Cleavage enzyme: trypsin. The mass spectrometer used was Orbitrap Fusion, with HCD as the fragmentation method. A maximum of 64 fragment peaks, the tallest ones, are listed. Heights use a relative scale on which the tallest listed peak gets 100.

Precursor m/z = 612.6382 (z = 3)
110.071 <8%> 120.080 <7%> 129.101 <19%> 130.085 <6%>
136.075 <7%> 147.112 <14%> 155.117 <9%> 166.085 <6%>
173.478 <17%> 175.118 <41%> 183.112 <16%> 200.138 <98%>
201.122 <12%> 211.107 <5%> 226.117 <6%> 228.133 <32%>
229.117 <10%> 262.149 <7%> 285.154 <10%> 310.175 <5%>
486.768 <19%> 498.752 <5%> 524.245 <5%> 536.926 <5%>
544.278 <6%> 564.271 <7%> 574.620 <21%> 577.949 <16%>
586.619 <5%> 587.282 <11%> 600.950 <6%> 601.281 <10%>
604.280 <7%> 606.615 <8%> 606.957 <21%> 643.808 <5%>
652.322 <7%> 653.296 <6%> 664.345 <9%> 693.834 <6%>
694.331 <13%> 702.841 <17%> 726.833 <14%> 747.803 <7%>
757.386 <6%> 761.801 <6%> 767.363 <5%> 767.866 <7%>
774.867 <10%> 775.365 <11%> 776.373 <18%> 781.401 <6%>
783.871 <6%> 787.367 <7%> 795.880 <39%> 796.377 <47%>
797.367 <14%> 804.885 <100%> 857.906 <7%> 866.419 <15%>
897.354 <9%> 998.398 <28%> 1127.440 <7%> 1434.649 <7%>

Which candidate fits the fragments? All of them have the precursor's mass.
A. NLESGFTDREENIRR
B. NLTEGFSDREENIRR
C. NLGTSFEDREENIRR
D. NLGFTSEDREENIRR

(D)

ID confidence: 0.99
Identified fragments: imm(F) at 120.080; y1 at 175.118; a2 at 200.138; b2-NH3 at 211.107; b2 at 228.133; b3 at 285.154; y7++ at 486.768; y13+++ at 536.926; y8++ at 544.278; y14+++ at 574.620; parent-NH3+++ at 606.957; y10-NH3++ at 643.808; y10++ at 652.322; y11-H2O++ at 693.834; y11-NH3++ at 694.331; y11++ at 702.841; y12-H2O++ at 767.363; y12-NH3++ at 767.866; y12++ at 776.373; y13-H2O++ at 795.880; y13-NH3++ at 796.377; y13++ at 804.885